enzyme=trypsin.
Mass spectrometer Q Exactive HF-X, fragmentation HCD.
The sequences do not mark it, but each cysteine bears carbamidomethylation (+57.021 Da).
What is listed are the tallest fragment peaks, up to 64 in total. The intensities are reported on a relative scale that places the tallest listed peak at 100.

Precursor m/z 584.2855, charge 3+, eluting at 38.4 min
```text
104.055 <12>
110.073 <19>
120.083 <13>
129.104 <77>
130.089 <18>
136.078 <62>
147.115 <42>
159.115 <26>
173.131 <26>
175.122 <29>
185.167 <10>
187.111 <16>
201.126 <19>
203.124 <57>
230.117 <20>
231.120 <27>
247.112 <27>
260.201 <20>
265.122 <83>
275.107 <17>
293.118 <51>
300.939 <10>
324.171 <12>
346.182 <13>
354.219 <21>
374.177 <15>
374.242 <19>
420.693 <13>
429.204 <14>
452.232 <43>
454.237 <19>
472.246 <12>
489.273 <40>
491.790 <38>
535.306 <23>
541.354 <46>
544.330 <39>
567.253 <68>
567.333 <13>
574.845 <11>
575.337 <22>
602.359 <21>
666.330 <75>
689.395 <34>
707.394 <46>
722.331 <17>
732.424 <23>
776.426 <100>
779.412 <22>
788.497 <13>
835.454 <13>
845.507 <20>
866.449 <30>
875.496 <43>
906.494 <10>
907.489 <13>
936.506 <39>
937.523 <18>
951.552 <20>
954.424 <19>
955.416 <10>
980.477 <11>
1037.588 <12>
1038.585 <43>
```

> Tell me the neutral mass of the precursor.
(m/z − 1.00728) × 3 = 1749.835 Da.

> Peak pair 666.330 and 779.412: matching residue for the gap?
Taking the difference yields 113.082, in agreement with leucine or isoleucine (L/I), residue mass 113.084.

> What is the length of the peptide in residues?
Peptide length = 15 residues.

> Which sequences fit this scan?
LNHEGNGYSLVDYNR (0.99)

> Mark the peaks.
y5 at 666.330 | imm. Y at 136.078 | y3 at 452.232 | y7 at 866.449 | y1 at 175.122 | y6 at 779.412 | imm. H at 110.073 | b9-H2O at 954.424 | b7 at 722.331

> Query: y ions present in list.
y1, y3, y5, y6 and y7.

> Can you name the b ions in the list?
b7.

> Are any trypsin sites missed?
Missed cleavages: none.